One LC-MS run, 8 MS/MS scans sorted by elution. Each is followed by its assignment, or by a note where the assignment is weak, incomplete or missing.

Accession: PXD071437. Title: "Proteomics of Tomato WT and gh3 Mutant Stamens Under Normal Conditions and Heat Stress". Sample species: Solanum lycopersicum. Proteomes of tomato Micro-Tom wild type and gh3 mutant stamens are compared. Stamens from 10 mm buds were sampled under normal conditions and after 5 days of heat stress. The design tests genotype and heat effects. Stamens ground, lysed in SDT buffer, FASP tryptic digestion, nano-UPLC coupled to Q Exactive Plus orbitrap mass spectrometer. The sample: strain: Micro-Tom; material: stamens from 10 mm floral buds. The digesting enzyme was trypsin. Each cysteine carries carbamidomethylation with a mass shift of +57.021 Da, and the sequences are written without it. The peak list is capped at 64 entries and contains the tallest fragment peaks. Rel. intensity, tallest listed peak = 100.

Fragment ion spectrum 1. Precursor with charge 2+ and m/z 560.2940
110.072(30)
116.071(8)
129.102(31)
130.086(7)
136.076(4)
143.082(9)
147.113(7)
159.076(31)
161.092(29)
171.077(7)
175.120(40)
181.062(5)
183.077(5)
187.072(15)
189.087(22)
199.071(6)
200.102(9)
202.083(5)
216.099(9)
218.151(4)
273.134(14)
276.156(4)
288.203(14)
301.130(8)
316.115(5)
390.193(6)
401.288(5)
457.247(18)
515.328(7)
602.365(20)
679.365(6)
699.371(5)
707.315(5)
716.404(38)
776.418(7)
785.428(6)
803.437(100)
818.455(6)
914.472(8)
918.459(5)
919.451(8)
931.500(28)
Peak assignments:
175.120	y1 +R
288.203	y2 +I
401.288	y3 +L
515.328	y4 +N
602.365	y5 +S
716.404	y6 +N
803.437	y7 +S
931.500	y8 +Q
189.087	b2 +TS
699.371	y6-NH3
785.428	y7-H2O
914.472	y8-NH3
457.247	y8-H2O(2+)
171.077	b2-H2O
161.092	a2
202.083	int. SN
216.099	int. SQ
Interpretation: TSQSNSNLIR, 0.99

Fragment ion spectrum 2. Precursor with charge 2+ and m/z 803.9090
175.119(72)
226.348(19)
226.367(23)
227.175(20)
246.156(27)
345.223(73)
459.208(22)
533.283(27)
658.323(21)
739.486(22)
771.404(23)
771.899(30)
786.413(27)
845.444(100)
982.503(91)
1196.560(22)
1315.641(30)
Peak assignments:
175.119	y1 +R
246.156	y2 +A
845.444	y8
982.503	y9 +H
227.175	b2 +II
1315.641	y12-CH4SO
771.404	prec-CH4SO(2+)
771.899	prec-CH4SO(2+) isotope
Interpretation: IISYM[Oxidation]HSTSNPIAR at M+1, 0.90

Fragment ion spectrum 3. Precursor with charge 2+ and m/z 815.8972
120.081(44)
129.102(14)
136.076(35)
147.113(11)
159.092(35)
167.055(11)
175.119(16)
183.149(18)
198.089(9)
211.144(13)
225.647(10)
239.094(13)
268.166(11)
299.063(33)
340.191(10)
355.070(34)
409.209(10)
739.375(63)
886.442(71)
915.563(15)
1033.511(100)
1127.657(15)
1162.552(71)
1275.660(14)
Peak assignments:
175.119	y1 +R
739.375	y7
886.442	y8 +F
1033.511	y9 +F
1162.552	y10 +E
183.149	int. PL-CO
211.144	int. PL
268.166	int. GPL
120.081	immonium F
Interpretation: SNGPLEFFGFTTSAR, 0.90

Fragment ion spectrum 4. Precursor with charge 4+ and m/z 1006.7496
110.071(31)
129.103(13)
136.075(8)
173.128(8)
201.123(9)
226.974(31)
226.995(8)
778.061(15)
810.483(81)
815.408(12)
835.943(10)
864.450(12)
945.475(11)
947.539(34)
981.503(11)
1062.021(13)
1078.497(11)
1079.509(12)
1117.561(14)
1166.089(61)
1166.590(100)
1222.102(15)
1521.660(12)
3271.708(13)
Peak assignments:
810.483	y7
947.539	y8 +H
1117.561	y18(2+)
1166.089	y19(2+) +P
201.123	b2 +VT
1078.497	b10
173.128	a2
110.071	immonium H
136.075	immonium Y
1079.509	b10 isotope
1166.590	y19(2+) isotope
Interpretation: VTGEGDDKYLIATAEQPLCAYHLDDWIHPSQLPLR at M+2, 0.60

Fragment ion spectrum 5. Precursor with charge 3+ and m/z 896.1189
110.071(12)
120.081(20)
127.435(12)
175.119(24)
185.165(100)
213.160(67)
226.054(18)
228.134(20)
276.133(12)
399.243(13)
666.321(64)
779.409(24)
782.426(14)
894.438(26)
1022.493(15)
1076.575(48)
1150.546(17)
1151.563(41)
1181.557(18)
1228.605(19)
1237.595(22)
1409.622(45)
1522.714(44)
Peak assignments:
175.119	y1 +R
666.321	y6
779.409	y7 +I
894.438	y8 +D
1022.493	y9 +Q
1150.546	y11 +GA
1409.622	y14 +GSD
1522.714	y15 +L
213.160	b2 +IV
185.165	a2
228.134	int. LN
110.071	immonium H
120.081	immonium F
Interpretation: IVLNAGMVDHLLGSDGAQDISAAFDR at M+1, 0.85

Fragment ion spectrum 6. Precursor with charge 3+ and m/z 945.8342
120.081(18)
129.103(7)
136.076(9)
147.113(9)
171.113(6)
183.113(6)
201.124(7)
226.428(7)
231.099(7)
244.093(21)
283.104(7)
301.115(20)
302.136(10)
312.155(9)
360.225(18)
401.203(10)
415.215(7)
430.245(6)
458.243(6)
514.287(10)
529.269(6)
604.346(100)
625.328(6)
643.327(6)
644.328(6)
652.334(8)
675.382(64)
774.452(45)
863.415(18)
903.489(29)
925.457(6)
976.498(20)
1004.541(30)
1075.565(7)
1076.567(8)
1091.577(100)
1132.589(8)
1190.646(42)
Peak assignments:
147.113	y1 +K
360.225	y4 +GGV
604.346	y6 +PF
675.382	y7 +A
774.452	y8 +V
903.489	y9 +E
1004.541	y10 +T
1091.577	y11 +S
1190.646	y12 +V
201.124	b2 +VT
401.203	b4 +EA
514.287	b5 +L
643.327	b6 +E
863.415	b8 +YG
976.498	b9 +I
1075.565	b10 +V
1132.589	b11 +G
129.103	y1-H2O
183.113	b2-H2O
312.155	b3-H2O
171.113	int. GI
231.099	int. TE
244.093	int. NE
283.104	int. NEG-H2O
301.115	int. NEG
302.136	int. TEA
458.243	int. PFGGV
120.081	immonium F
136.076	immonium Y
644.328	b6 isotope
1076.567	b10 isotope
Interpretation: VTEALEYGIVGVNEGLVSTEVAPFGGVK at M+1, 0.98

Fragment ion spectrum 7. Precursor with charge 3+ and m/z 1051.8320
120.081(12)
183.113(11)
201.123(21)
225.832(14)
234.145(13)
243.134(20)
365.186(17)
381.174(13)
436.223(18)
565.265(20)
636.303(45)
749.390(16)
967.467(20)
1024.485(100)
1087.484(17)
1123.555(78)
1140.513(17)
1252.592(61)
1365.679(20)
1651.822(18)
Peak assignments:
234.145	y2 +SK
365.186	y3 +M
436.223	y4 +A
565.265	y5 +E
636.303	y6 +A
749.390	y7 +I
1087.484	b10
1024.485	y21-H2O(2+)
1140.513	b11-H2O
201.123	a2
243.134	int. EL
Interpretation: EVEDSELADVAAVSAGNNLEVGSM[Oxidation]IAEAMSK at M+1, 0.55

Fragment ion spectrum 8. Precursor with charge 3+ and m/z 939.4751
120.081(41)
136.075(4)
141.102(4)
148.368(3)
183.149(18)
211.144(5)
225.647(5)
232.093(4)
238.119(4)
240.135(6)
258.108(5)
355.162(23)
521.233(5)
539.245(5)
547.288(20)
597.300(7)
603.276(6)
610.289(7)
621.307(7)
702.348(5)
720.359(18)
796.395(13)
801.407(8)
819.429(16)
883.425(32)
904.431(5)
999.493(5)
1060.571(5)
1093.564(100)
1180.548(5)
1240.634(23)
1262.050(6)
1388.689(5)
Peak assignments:
597.300	y5
796.395	y7 +AQ
883.425	y8 +S
1093.564	y10 +PI
547.288	y10(2+)
1240.634	y11 +F
232.093	b3 +SGS
720.359	b7
819.429	b8 +V
603.276	b6-H2O
702.348	b7-H2O
801.407	b8-H2O
183.149	int. PI-CO
211.144	int. PI
240.135	int. PAA
258.108	int. AAD
355.162	int. PAAD
539.245	int. PAADPS
120.081	immonium F
Interpretation: SGSLEFVVPAADPSAFFPISAQFTSSR at M+1, 0.90